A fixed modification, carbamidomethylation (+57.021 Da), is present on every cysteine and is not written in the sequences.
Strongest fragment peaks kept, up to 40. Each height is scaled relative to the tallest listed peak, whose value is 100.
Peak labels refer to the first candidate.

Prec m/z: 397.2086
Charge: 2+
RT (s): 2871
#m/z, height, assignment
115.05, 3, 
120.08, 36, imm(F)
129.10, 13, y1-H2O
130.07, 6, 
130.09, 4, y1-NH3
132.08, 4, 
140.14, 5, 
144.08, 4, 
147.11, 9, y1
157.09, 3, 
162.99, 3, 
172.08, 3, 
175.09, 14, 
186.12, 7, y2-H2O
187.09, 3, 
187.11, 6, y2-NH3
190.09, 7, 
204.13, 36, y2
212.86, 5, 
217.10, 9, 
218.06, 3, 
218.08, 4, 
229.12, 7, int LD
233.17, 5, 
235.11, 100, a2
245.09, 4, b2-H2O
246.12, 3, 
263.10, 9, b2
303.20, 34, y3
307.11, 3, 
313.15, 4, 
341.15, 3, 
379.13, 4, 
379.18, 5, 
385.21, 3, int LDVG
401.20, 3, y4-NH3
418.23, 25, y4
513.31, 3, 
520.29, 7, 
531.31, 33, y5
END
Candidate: DFLDVGK (confident)
Mods: none
Chemical formula: C36H56N8O12
Calculated monoisotopic mass: 792.4018 Da
Precursor error: +1.1 ppm
Explained intensity: 75%
Cleavages seen: 5 of 6

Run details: The proteins had been digested by trypsin.